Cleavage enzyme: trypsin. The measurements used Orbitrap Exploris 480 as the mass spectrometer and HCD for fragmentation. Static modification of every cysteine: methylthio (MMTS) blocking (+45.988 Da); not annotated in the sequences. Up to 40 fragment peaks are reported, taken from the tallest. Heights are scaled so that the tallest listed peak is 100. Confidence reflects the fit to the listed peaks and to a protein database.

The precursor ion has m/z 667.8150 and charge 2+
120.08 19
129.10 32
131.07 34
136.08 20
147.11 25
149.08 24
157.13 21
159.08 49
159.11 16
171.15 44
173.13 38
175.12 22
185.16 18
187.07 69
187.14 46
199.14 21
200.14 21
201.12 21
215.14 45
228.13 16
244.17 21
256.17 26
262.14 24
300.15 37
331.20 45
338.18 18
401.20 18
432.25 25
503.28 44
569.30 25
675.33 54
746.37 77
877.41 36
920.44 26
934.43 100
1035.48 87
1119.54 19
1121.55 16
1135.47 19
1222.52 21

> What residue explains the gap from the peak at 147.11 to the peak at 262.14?
Subtraction gives 115.03, which matches the residue mass of aspartate (D) (115.03).

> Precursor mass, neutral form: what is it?
Mass (neutral) 1333.615 Da, computed as (m/z − 1.00728) × 2.

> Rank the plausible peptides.
DALTGMAGDAGLDK (confidence 0.99)

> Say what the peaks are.
m/z 147.11: y1
m/z 262.14: y2
m/z 432.25: y4
m/z 503.28: y5
m/z 675.33: y7
m/z 746.37: y8
m/z 877.41: y9
m/z 934.43: y10
m/z 1035.48: y11
m/z 187.07: b2
m/z 300.15: b3
m/z 401.20: b4
m/z 129.10: y1-H2O
m/z 159.08: a2
m/z 187.14: internal LT-CO
m/z 215.14: internal LT

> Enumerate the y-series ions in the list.
y1, y2, y4, y5, y7, y8, y9, y10 and y11.